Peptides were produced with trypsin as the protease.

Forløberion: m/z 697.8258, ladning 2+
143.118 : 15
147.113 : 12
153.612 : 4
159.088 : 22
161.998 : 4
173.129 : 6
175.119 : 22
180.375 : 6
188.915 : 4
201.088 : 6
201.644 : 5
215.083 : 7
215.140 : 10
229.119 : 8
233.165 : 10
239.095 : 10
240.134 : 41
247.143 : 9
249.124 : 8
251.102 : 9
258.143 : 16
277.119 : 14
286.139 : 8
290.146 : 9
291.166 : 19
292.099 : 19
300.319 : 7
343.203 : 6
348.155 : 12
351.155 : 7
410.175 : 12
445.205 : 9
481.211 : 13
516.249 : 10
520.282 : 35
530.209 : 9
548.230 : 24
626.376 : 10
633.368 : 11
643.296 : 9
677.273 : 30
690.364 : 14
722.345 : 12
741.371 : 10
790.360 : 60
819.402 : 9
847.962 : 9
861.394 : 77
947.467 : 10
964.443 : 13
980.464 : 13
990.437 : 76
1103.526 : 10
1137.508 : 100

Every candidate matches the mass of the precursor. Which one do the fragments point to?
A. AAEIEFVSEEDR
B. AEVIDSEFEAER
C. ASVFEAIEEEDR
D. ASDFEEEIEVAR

The answer is ASVFEAIEEEDR, option C. b and y ions that find a matching peak: 3 for A, 2 for B, 9 for C and 1 for D.

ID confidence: high, 99%
Explained peaks: 1137.51: y9; 861.39: y7; 990.44: y8; 790.36: y6; 240.13: b3-18; 677.27: y5; 548.23: y4; 175.12: y1; 258.14: b3; 277.12: int. FE; 348.16: int. FEA; 516.25: b5-18; 290.15: y2; 247.14: int. VF; 249.12: int. FE-28; 201.09: int. EA